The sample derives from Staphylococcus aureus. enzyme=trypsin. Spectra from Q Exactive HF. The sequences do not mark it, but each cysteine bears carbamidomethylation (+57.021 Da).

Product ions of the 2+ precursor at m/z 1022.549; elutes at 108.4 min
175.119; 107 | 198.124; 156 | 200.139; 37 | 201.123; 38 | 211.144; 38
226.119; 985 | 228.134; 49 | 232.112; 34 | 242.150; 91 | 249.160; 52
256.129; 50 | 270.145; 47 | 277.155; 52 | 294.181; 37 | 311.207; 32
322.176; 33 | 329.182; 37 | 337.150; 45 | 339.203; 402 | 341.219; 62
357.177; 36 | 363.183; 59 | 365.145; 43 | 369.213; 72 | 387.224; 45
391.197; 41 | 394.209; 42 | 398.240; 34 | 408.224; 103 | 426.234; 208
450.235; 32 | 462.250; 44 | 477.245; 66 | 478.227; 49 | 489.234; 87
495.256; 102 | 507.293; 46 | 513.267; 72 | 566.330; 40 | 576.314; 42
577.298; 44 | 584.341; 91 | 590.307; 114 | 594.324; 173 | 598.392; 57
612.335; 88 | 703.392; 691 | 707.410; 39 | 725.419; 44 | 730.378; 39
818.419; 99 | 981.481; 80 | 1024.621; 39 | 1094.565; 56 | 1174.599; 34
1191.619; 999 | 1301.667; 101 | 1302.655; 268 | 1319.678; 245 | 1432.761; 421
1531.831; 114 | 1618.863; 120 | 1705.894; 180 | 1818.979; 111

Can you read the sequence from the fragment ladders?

The uncharged mass of the precursor at m/z 1022.549 (2+) is 2043.083 Da.

y ladder, read from the C-terminal end, beginning with water plus a proton (19.018):
y1 175.119: +156.101 = R
y3 363.183: +188.064 = tentatively G + M, or S + T, order unknown
y4 462.250: +99.067 = V
y ion 590.307: +128.057 = tentatively Q, or A + G, order unknown
y ion 703.392: +113.085 = L/I
y ion 818.419: +115.027 = D
y ion 981.481: +163.062 = Y
y ion 1094.565: +113.084 = L/I
y ion 1191.619: +97.054 = P
y ion 1319.678: +128.059 = Q
y ion 1432.761: +113.083 = L/I
y ion 1531.831: +99.070 = V
y ion 1618.863: +87.032 = S
y ion 1705.894: +87.031 = S
y ion 1818.979: +113.085 = L/I
MH+ exceeds the last y ion by 225.11, corresponding to tentatively P + Q, order unknown

b series, read from the N-terminus, beginning at a proton (1.007):
b2 226.119: +225.112 = tentatively P + Q, order unknown
b3 339.203: +113.084 = L/I
b4 426.234: +87.031 = S
b5 513.267: +87.033 = S
b6 612.335: +99.068 = V
b7 725.419: +113.084 = L/I

Result: [225.112]LSSVLQPLYDL[128.057]V[188.064]R, incomplete where a mass is shown. Any L could be I.

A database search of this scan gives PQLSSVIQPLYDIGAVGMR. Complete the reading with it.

PQ weighs 225.111, for the gap of 225.112.
GA weighs 128.059, for the gap of 128.057.
GM weighs 188.062, for the gap of 188.064.
Calculated mass 2043.082 Da; observed 2043.083 Da.

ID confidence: 0.99
Interpreted peaks:
- y1+, 175.12
- a2+, 198.12
- internal-LS, 201.12
- internal-PL, 211.14
- b2+, 226.12
- internal-GAV, 228.13
- internal-QL, 242.15
- internal-LY-CO, 249.16
- internal-LY, 277.16
- a3+, 311.21
- b3-NH3+, 322.18
- internal-QLS, 329.18
- b3+, 339.20
- internal-VIQ, 341.22
- internal-DIGA, 357.18
- y3+, 363.18
- internal-LSSV, 387.22
- a4+, 398.24
- b4-H2O+, 408.22
- b4+, 426.23
- y4+, 462.25
- internal-PLYD, 489.23
- b5-H2O+, 495.26
- b5+, 513.27
- a6+, 584.34
- y6+, 590.31
- b6-H2O+, 594.32
- b6+, 612.34
- y7+, 703.39
- b7-H2O+, 707.41
- b7+, 725.42
- y8+, 818.42
- y9+, 981.48
- y10+, 1094.57
- y11-NH3+, 1174.60
- y11+, 1191.62
- y12-H2O+, 1301.67
- y12-NH3+, 1302.66
- y12+, 1319.68
- y13+, 1432.76
- y14+, 1531.83
- y15+, 1618.86
- y16+, 1705.89
- y17+, 1818.98